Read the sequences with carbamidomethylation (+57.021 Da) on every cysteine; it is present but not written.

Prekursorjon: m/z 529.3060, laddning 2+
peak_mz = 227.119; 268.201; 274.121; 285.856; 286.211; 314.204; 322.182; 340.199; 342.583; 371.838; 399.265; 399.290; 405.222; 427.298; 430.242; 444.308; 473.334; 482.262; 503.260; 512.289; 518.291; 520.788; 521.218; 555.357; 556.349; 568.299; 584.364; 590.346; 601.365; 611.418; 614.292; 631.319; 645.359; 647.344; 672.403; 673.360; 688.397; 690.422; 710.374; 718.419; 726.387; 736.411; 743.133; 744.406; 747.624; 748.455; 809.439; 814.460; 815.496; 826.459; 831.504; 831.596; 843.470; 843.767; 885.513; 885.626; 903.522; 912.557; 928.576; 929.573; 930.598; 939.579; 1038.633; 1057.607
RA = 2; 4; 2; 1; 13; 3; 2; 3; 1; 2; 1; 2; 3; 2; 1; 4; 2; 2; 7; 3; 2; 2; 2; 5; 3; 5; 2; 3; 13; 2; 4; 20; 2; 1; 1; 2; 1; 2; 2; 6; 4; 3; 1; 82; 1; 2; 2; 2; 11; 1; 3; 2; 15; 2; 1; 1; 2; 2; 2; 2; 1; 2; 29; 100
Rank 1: K(+86.04)VIQYLAH
Estimated confidence: good
Elemental formula: C50H80N12O13; Theoretical neutral mass: 1056.5968 Da; Bonds covered: 6 of 7; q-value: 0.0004
Interpreted peaks: 286.211 -> a2, 314.204 -> b2, 340.199 -> y3, 399.290 -> a3, 427.298 -> b3, 503.260 -> y4, 520.788 -> precursor-NH3 2+, 555.357 -> b4, 614.292 -> y5-NH3, 631.319 -> y5, 690.422 -> a5, 718.419 -> b5, 744.406 -> y6, 814.460 -> b6-NH3, 826.459 -> y7-NH3, 831.504 -> b6, 843.470 -> y7, 885.513 -> b7-NH3, 1057.607 -> precursor

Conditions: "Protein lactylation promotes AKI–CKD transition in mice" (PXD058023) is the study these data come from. Sample: Mus musculus. Sample details: material: kidney. The protease used was trypsin. Spectra from timsTOF Pro. Where isotope peaks gave a fragment's charge, it was converted to its singly charged m/z.